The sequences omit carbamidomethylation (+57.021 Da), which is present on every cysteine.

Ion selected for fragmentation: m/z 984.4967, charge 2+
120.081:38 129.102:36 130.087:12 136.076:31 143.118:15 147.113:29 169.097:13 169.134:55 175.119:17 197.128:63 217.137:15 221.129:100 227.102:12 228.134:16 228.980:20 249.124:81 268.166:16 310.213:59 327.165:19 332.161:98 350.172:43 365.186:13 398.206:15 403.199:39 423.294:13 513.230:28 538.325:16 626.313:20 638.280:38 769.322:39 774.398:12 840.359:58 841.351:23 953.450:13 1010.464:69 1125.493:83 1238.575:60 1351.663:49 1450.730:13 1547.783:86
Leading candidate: TFTAPVLIDGIAMGSESMK, probability 99%
Formula: C86H142N20O28S2; Error: +2.3 ppm; Backbone bonds with an ion: 14 of 18; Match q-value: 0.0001; Measured neutral mass: 1966.979 Da; Order taken from the database: T1-F2, G14-E16, S17-M18
Ion assignments:
221.129 → a2
332.161 → b3-H2O
1547.783 → y15
1125.493 → y11
249.124 → b2
1010.464 → y10
197.128 → PV internal
1238.575 → y12
310.213 → PVL internal
840.359 → y8
169.134 → PV-CO internal
1351.663 → y13
350.172 → b3
403.199 → b4-H2O
769.322 → y7
120.081 → imm(F)
638.280 → y6
129.102 → y1-H2O
147.113 → y1
538.325 → PVLID internal
268.166 → APV internal
953.450 → y9
1450.730 → y14
169.097 → AP internal
365.186 → y3
423.294 → PVLI internal
130.087 → y1-NH3
774.398 → y15++

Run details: Digestion enzyme: trypsin. Run on Orbitrap Exploris 480, fragmented with HCD.